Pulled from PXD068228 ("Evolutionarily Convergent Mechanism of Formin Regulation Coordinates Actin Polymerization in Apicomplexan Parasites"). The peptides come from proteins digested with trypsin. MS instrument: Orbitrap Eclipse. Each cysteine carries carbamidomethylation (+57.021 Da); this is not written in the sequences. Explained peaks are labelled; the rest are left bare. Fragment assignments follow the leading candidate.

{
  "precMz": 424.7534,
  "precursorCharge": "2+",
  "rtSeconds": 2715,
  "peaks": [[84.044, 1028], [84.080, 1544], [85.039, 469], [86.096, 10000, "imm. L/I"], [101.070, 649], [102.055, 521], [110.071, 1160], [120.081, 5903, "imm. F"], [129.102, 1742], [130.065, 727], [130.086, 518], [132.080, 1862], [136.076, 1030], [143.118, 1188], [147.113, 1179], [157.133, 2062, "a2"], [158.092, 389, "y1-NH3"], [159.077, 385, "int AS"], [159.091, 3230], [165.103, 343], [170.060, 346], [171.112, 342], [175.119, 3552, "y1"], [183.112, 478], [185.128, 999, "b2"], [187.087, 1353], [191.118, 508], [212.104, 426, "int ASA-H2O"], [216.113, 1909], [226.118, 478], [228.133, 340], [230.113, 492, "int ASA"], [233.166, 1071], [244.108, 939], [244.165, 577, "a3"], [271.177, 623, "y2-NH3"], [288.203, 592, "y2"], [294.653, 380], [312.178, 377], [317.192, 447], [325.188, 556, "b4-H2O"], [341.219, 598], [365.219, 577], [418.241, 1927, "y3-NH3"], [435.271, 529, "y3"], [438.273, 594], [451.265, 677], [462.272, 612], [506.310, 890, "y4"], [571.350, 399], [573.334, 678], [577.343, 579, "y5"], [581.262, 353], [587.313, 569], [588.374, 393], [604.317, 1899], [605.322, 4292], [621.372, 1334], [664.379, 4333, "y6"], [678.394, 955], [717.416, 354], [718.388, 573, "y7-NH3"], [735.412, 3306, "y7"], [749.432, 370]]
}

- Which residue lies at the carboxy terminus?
  Arginine, symbol R.

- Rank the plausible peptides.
  LASAAFLR
Estimated probability: 0.99
Lower-ranked matches: -

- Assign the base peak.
  Peak at m/z 86.096, assigned imm. L/I: the immonium ion of leucine or isoleucine.